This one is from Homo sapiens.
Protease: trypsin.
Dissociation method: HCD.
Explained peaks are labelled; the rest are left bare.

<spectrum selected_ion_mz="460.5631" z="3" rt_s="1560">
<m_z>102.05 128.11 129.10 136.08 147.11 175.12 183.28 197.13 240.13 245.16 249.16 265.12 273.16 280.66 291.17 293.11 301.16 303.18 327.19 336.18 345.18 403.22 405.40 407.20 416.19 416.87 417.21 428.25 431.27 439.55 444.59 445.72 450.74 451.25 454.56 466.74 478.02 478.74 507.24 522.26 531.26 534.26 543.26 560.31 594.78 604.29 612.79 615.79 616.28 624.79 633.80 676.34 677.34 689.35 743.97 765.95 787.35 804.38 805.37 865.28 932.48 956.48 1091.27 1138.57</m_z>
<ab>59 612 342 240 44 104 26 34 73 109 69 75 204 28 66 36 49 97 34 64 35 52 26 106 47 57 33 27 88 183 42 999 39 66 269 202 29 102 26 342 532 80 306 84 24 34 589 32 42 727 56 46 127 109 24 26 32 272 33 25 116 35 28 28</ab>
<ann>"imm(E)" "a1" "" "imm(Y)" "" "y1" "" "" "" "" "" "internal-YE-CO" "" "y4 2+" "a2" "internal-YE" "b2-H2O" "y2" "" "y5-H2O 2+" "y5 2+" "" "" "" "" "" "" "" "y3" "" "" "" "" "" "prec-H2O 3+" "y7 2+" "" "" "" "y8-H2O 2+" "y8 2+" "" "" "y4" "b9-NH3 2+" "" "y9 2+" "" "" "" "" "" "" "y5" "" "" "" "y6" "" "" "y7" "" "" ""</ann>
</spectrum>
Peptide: [+42.0106]-IYEKDEEKQR
Posterior probability: 99%
PTMs: acetylation on the N-terminus
Chemical formula: C59H94N16O22
Calculated monoisotopic mass: 1378.6729 Da
Precursor mass error: -3.9 ppm
Matched intensity: 48%
Bond coverage: 9 of 9
Protein: Glyoxalase domain-containing protein 4 (GLOD4, Q9HC38)
Taxon: Homo sapiens
Precursor neutral mass: 1378.667 Da